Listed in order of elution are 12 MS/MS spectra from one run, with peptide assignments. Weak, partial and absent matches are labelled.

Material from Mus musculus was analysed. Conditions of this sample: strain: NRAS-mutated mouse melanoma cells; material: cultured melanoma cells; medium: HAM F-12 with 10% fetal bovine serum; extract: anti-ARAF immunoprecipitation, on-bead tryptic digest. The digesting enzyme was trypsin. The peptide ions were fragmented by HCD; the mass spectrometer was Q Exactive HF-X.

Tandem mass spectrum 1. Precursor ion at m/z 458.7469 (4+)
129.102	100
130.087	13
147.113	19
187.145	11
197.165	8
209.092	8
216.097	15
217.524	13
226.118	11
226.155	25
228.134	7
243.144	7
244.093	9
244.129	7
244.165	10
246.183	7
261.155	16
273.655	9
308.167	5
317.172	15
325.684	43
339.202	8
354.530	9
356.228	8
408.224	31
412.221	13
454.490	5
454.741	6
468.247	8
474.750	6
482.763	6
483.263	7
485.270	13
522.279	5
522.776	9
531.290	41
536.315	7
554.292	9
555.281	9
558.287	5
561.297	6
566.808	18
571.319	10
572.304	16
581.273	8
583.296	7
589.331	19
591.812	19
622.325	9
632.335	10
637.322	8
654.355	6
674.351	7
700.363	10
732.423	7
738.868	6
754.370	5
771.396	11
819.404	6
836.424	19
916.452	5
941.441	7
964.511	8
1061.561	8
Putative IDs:
* KLNESQAPKADNKFNK: medium
Neutral mass: 1830.958 Da
What each peak is: 129.102 y1-18, 130.087 y1-17, 147.113 y1, 216.097 int SQ, 226.155 int PK, 228.134 int LN, 243.144 y2-18, 244.093 int NE, 244.129 y2-17, 261.155 y2, 317.172 y5-17(2+), 325.684 y5(2+), 339.202 b3-17, 354.530 y9(3+), 356.228 b3, 408.224 y3, 412.221 int PKAD, 454.490 prec-17(4+), 454.741 prec-17(4+) isotope, 468.247 b4-17, 482.763 y8(2+), 483.263 y8(2+) isotope, 485.270 b4, 522.279 y9-18(2+), 522.776 y9-17(2+), 531.290 y9(2+), 536.315 y4, 554.292 b5-18, 555.281 b5-17, 558.287 y10-17(2+), 566.808 y10(2+), 572.304 b5, 583.296 b11-17(2+), 591.812 b11(2+), 622.325 y11-17(2+), 654.355 int PKADNK, 674.351 y12(2+), 700.363 b6, 738.868 y13(2+), 754.370 b7-17, 771.396 b7, 819.404 y7-17, 836.424 y7, 964.511 y8, 1061.561 y9

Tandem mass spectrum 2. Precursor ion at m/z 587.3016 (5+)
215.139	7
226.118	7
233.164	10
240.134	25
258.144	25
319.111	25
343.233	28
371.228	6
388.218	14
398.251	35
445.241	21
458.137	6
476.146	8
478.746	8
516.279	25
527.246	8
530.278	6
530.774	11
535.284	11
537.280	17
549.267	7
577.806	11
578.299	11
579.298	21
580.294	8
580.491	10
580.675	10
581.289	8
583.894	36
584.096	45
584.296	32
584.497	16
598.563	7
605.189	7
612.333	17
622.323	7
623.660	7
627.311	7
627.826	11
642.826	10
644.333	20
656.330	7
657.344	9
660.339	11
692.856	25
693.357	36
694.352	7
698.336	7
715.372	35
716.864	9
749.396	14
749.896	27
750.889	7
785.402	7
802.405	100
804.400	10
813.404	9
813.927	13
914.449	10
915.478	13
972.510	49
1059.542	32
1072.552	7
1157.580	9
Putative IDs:
* RVAAPQDGSPRAPETSGPPPVDHPPPSSK at M+1: fairly high
Modified residues: none
Matched intensity: 17%
Neutral mass: 2931.472 Da (M+1 peak)
Residues whose order the peaks leave open: R1-A4, P5-E14, T15-S16, P20-D22, P25-K29
What each peak is: 240.134 int AAP, 258.144 y5(2+), 398.251 b4, 530.774 y10(2+), 579.298 y11(2+), 612.333 y6, 627.826 y12(2+), 656.330 y13(2+), 716.864 b14(2+), 749.396 y7, 1157.580 y11

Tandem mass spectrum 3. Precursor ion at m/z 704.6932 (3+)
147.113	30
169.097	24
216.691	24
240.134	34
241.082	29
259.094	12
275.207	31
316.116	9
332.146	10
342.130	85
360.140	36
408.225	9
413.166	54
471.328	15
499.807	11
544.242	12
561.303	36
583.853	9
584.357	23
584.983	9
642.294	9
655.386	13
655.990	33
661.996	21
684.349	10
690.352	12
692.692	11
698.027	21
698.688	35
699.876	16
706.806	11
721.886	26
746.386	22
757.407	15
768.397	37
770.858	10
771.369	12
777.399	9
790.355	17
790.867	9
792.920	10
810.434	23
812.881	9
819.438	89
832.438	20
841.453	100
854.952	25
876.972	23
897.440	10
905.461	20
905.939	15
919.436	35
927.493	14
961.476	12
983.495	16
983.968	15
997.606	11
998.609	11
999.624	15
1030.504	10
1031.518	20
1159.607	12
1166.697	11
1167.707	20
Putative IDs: no peptide assigned
Neutral mass: 2111.058 Da

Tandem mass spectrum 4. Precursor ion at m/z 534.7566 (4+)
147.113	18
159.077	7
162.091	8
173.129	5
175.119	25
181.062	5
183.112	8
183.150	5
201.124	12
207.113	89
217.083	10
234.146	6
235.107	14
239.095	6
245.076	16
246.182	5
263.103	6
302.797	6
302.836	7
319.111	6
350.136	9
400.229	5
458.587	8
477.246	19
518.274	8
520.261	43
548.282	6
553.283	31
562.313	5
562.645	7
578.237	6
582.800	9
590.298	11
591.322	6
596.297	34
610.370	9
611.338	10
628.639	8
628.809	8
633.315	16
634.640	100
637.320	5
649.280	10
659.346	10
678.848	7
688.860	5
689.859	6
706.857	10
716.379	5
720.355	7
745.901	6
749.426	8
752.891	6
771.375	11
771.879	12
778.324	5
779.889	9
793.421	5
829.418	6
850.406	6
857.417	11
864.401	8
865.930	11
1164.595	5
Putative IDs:
* SFDEVEGVFGR[Methyl]GGGREMHR: very low
* SFDEVEGVFGRGGGR[Methyl]EMHR: very low
The peaks do not settle the modification site.
Neutral mass: 2134.997 Da
What each peak is under the best match: 175.119 y1, 207.113 a2, 217.083 int DE-28, 235.107 b2, 245.076 int DE, 263.103 int FD, 350.136 b3, 477.246 y13(3+), 520.261 y14(3+), 553.283 y15(3+), 596.297 y16(3+), 628.809 y11-17(2+), 634.640 y17(3+), 637.320 y11(2+), 706.857 y13-17(2+), 771.375 y14-17(2+), 771.879 y14-17(2+) isotope, 779.889 y14(2+), 829.418 y15(2+)

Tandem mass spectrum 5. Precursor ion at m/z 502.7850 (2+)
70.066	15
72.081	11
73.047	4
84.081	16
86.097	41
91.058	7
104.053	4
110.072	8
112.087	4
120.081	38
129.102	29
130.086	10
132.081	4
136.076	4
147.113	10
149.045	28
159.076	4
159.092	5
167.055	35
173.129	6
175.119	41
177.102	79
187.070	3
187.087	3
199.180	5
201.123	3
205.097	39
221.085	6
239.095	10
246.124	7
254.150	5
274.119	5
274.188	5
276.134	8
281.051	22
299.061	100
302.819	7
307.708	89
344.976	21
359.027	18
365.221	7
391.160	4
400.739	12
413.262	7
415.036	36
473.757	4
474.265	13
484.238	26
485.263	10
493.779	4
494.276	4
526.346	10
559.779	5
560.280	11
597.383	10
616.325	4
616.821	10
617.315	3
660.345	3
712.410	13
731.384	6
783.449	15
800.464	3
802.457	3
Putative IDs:
* GFADALRVR: high
Modified residues: none
Matched intensity: 47%
Neutral mass: 1003.555 Da
Residues whose order the peaks leave open: G1-F2, A5-R7
What each peak is: 72.081 imm. V, 86.097 imm. L/I, 112.087 imm. R-17, 120.081 imm. F, 159.076 int AD-28, 175.119 y1, 177.102 a2, 187.070 int AD, 187.087 b2-18, 205.097 b2, 274.188 y2, 276.134 b3, 307.708 y5(2+), 365.221 y6(2+), 391.160 b4, 400.739 y7(2+), 413.262 y3-17, 493.779 prec-18(2+), 494.276 prec-17(2+), 526.346 y4-17, 597.383 y5-17, 712.410 y6-17, 731.384 b7, 783.449 y7-17, 800.464 y7

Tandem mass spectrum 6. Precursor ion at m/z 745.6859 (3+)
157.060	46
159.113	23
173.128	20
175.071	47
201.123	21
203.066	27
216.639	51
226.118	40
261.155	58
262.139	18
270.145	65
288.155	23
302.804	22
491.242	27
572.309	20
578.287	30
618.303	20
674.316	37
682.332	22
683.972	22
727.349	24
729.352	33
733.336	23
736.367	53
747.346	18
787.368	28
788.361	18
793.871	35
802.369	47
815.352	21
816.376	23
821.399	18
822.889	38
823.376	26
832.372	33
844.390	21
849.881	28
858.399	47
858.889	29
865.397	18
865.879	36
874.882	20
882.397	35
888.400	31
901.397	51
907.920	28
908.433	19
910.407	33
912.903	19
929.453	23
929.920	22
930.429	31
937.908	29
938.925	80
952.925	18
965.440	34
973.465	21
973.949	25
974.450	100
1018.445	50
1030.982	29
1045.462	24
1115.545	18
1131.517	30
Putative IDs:
* SSLATMAHAQSLVEAQPNVDK and a calcium ion in place of two protons (+37.947 Da), position not fixed by the fragments: low
Neutral mass: 2234.036 Da
What each peak is: 157.060 b2-18, 175.071 b2, 262.139 y2, 270.145 b3-18, 288.155 b3, 572.309 y5, 674.316 y12-18(2+), 787.368 y14(2+), 822.889 y15(2+), 823.376 b16-18(2+), 832.372 b16(2+), 888.400 y16(2+), 929.920 y17-18(2+), 930.429 y17-17(2+), 937.908 b18(2+), 938.925 y17(2+), 965.440 y18-18(2+), 974.450 y18(2+), 1030.982 y19(2+)

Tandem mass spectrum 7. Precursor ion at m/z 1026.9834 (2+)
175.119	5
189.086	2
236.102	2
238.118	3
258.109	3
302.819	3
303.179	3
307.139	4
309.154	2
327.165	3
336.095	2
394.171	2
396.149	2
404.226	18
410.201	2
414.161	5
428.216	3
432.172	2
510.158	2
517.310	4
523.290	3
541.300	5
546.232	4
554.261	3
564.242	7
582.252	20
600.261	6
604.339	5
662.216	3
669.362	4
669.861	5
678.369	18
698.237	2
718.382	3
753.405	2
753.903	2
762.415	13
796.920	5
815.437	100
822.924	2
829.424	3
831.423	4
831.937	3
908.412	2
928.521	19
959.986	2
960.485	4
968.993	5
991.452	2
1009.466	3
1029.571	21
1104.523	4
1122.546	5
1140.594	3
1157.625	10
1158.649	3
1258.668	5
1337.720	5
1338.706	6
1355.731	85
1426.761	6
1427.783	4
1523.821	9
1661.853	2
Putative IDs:
* STSSS[Phospho]PAPTQTLPNSITQR: fairly high
Modified residues: phosphorylation on S5
Matched intensity: 77%
Neutral mass: 2051.952 Da
Residues whose order the peaks leave open: S1-T2, S3-S5
What each peak is: 175.119 y1, 189.086 b2, 258.109 b3-18, 303.179 y2, 309.154 int PTQ-18, 327.165 int PTQ, 336.095 int S[Phospho]PA, 404.226 y3, 428.216 int PTQT, 432.172 b5-98, 517.310 y4, 541.300 int PTQTL, 600.261 b7-98, 604.339 y5, 669.362 y12-18(2+), 669.861 y12-17(2+), 678.369 y12(2+), 698.237 b7, 718.382 y6, 753.405 y14-18(2+), 753.903 y14-17(2+), 762.415 y14(2+), 796.920 y15-98(2+), 815.437 y7, 928.521 y8, 1029.571 y9, 1140.594 y10-17, 1157.625 y10, 1258.668 y11, 1337.720 y12-18, 1338.706 y12-17, 1355.731 y12, 1426.761 y13, 1523.821 y14

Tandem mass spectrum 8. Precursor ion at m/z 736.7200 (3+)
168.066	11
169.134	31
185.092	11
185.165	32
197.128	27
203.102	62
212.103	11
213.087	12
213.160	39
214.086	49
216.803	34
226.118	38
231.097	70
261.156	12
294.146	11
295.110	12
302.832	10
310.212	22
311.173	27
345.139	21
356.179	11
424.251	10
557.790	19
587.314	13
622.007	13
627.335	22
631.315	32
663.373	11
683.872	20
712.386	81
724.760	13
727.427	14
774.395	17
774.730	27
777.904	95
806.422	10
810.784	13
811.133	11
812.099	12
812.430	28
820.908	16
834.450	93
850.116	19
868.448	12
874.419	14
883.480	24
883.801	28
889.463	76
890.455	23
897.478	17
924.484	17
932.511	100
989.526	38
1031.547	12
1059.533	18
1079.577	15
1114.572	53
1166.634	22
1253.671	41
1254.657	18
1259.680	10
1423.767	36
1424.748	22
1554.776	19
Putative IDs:
* TENPVIMGLSSQN[Ammonia-loss]GQLRGPVK: very low
* TENPVIMGLSSQ[Ammonia-loss]NGQLRGPVK: very low
* TENPVIMGLSSQNGQ[Ammonia-loss]LRGPVK: very low
The peaks do not settle the modification site.
Neutral mass: 2207.138 Da
What each peak is under the best match: 169.134 int PV-28, 185.165 int VI-28, 197.128 int PV, 203.102 a2, 212.103 int NP, 213.087 b2-18, 213.160 int VI, 231.097 b2, 310.212 int PVI, 311.173 int NPV, 345.139 b3, 424.251 int NPVI, 622.007 y18(3+), 627.335 y12(2+), 683.872 y13(2+), 712.386 y14(2+), 777.904 y15(2+), 834.450 y16(2+), 932.511 y18(2+), 989.526 y19(2+), 1079.577 y10, 1166.634 y11, 1253.671 y12, 1423.767 y14, 1554.776 y15

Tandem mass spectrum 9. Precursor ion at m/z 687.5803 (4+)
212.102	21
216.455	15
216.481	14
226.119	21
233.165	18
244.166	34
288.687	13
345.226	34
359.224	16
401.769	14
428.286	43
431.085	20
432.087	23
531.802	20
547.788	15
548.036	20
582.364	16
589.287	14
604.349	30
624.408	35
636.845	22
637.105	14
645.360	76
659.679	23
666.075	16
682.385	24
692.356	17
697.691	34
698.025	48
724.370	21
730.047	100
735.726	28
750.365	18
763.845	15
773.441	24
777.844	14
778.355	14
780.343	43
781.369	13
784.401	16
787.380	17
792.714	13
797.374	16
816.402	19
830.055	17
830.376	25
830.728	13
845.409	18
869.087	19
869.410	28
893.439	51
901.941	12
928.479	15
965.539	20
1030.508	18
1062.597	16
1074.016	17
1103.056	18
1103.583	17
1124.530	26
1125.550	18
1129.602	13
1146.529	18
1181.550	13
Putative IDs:
* AAASAQTSSAVETLPMMPPQSAPIQPK, carrying a calcium ion in place of two protons (+37.947 Da) at an undetermined site: low
Neutral mass: 2746.292 Da
What each peak is: 244.166 y2, 531.802 y10(2+), 582.364 y5, 901.941 y16(2+), 965.539 y9, 1030.508 y19(2+), 1062.597 y10, 1074.016 y20(2+), 1124.530 y21(2+)

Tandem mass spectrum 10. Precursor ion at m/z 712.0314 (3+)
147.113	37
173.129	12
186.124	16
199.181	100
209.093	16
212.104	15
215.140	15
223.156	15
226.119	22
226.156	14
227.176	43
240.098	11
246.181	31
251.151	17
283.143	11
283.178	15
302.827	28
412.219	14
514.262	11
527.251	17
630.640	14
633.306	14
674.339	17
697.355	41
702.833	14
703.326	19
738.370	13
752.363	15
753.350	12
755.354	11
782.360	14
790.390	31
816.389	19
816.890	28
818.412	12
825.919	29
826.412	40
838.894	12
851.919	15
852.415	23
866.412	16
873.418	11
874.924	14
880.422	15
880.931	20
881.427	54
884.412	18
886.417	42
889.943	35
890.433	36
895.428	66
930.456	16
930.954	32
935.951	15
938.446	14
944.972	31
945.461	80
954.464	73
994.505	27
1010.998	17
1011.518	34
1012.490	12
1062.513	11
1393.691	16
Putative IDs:
* LLEQAWPLSEAQVQASVVK with a calcium ion in place of two protons (+37.947 Da) (unlocalised): fairly high
Neutral mass: 2133.072 Da
What each peak is: 147.113 y1, 173.129 y3(2+), 199.181 a2, 227.176 b2, 246.181 y2, 674.339 y18(3+), 697.355 y13(2+), 790.390 y14(2+), 825.919 y15(2+), 880.931 y16-18(2+), 881.427 y16-17(2+), 889.943 y16(2+), 945.461 y17-18(2+), 954.464 y17(2+), 1010.998 y18(2+), 1393.691 y13

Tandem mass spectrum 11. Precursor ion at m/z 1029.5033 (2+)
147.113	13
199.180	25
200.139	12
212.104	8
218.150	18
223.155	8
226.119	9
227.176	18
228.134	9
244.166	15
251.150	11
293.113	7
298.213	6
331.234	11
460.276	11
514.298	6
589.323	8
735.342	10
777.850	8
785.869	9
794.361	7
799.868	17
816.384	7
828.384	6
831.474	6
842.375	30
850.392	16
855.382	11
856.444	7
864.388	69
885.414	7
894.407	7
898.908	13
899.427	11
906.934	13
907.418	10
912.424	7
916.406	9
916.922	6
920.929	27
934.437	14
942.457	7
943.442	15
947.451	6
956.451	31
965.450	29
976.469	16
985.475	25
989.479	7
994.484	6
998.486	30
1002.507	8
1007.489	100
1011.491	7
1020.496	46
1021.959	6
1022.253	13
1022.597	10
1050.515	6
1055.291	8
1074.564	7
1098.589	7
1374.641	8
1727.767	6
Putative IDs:
* LIAEGTVTLQEFEEEIAK, carrying a calcium ion in place of two protons (+37.947 Da) at an undetermined site: low
Neutral mass: 2056.992 Da
What each peak is: 147.113 y1, 199.180 a2, 200.139 y2-18, 218.150 y2, 227.176 b2, 298.213 b3, 331.234 y3, 460.276 y4, 589.323 y5, 816.384 y14(2+), 907.418 y16-18(2+), 1020.496 prec-18(2+), 1727.767 b15

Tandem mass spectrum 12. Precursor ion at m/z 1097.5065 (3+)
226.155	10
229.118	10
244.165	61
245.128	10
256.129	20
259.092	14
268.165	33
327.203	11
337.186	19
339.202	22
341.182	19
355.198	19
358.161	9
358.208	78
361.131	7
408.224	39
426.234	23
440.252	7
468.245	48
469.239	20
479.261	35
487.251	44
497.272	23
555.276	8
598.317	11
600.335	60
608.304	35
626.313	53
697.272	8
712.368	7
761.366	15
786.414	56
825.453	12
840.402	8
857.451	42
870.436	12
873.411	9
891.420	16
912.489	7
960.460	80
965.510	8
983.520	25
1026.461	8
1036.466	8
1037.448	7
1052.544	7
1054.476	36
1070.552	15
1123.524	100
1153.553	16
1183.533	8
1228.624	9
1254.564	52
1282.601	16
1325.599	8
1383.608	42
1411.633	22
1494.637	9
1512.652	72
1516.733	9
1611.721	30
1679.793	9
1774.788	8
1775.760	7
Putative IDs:
* SAPVAAEPFLSGTSSNYVEEMYCAWLENPK: high
Modified residues: none
Matched intensity: 85%
Neutral mass: 3289.498 Da
Residues whose order the peaks leave open: S1-P3, P8-F9, G12-T13, S14-N16, P29-K30
What each peak is: 226.155 y2-18, 229.118 int VE, 244.165 y2, 245.128 int PF, 256.129 b3, 259.092 int EE, 268.165 int APV, 327.203 a4, 337.186 b4-18, 339.202 int APVA, 341.182 y3-17, 355.198 b4, 358.161 int VEE, 358.208 y3, 361.131 int CAW, 408.224 b5-18, 426.234 b5, 468.245 int PVAAE, 469.239 y4-18, 479.261 b6-18, 487.251 y4, 497.272 b6, 598.317 a7, 600.335 y5, 608.304 b7-18, 626.313 b7, 786.414 y6, 857.451 y7, 870.436 b9, 960.460 y8, 965.510 b10-18, 983.520 b10, 1052.544 b11-18, 1070.552 b11, 1123.524 y9, 1228.624 b13, 1254.564 y10, 1383.608 y11, 1494.637 y12-18, 1512.652 y12, 1516.733 b16, 1611.721 y13, 1679.793 b17, 1774.788 y14